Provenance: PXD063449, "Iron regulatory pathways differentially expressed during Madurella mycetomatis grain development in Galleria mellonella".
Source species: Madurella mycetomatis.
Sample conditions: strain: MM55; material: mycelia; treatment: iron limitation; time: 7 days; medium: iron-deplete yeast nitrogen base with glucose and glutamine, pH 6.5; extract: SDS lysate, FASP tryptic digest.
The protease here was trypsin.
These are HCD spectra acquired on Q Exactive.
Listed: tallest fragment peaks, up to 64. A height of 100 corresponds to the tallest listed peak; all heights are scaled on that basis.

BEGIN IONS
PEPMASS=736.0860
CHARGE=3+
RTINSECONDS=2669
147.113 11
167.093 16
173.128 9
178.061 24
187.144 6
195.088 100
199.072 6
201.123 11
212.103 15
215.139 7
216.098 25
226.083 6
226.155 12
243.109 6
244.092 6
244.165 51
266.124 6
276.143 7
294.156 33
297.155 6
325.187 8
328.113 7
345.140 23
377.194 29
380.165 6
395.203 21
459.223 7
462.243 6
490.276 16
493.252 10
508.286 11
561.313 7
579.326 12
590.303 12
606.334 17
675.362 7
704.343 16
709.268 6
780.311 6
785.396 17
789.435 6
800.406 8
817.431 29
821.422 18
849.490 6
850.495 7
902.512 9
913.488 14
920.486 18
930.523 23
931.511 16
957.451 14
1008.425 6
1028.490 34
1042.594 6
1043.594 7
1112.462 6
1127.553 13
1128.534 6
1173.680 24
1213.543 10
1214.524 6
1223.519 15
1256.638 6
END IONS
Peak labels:
m/z 147.113: y1
m/z 244.165: y2
m/z 849.490: y7
m/z 1173.680: y10
m/z 195.088: b2
m/z 294.156: b3
m/z 395.203: b4
m/z 508.286: b5
m/z 579.326: b6
m/z 821.422: b9
m/z 920.486: b10
m/z 226.155: y2-H2O
m/z 276.143: b3-H2O
m/z 377.194: b4-H2O
m/z 490.276: b5-H2O
m/z 561.313: b6-H2O
m/z 167.093: a2
m/z 173.128: int(VT-CO)
m/z 187.144: int(TI-CO)
m/z 201.123: int(VT)
m/z 212.103: int(PN)
m/z 215.139: int(TI)
m/z 243.109: int(QN)
m/z 266.124: int(HQ)
m/z 325.187: int(LPN)
m/z 380.165: int(HQN)
m/z 462.243: int(PNIH)
m/z 493.252: int(NIHQ)
m/z 590.303: int(PNIHQ)
m/z 704.343: int(PNIHQN)
m/z 850.495: y7 iso1
Proposed peptide: GHVTIAQGGVLPNIHQNLLPK, probability 0.99
Modifications: none | Calculated monoisotopic mass: 2205.2382 Da | Precursor mass error: -0.9 ppm | Explained intensity: 57% | Bonds covered: 11 of 20 | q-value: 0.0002 | Protein match: Histone H2A (MMYC01_207310, A0A175VTM6) | Position in protein: 101-121 | Measured neutral mass: 2205.236 Da | Termini: one end was not made by the enzyme | Residues whose order the peaks leave open: G1-H2, Q7-G9, P12-I14, H15-L19